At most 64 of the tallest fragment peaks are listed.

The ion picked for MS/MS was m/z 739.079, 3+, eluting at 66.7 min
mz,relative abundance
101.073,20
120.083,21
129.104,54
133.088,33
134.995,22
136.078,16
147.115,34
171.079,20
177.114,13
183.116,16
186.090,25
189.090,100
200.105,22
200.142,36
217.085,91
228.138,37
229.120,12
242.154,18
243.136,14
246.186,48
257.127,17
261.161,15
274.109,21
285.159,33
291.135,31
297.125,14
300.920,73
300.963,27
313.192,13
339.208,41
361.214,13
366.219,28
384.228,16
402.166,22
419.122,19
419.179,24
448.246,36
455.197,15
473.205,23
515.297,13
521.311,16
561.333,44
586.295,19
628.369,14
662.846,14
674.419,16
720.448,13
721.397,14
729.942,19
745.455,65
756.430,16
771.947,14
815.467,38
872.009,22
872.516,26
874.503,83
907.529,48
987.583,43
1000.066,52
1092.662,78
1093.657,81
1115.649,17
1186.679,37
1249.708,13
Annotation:
189.090 a2
217.085 b2
874.503 y8
745.455 y7
129.104 y1-H2O
1000.066 y19 2+
246.186 y2
907.529 y17 2+
561.333 y5
987.583 y9
815.467 y15 2+
1186.679 y11
448.246 y4
147.115 y1
872.516 y16 2+ isotope
186.090 internal-GQ
473.205 b5
200.105 internal-QA
402.166 b4
872.009 y16 2+
274.109 b3
101.073 immonium Q
586.295 b6
242.154 internal-QL
1115.649 y10
257.127 internal-GQA
674.419 y6
455.197 b5-H2O
243.136 internal-LE
662.846 b13-NH3 2+
771.947 y14 2+
313.192 internal-QAL
361.214 y3
Likeliest peptide: SEGQALSDKIAQLEAILSDVK (confidence 0.99)
Chemical formula: C95H163N25O35
Theoretical neutral mass: 2214.1743 Da
Bond coverage: 17 of 20
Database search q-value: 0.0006
Residues whose order the peaks leave open: S1-E2, D8-I10

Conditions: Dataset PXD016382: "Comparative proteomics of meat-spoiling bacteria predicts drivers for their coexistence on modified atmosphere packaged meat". Conditions of this sample: material: bacterial cells; medium: meat simulation medium; time: exponential growth phase. The digestion used trypsin. Measured on Q Exactive HF-X (HCD).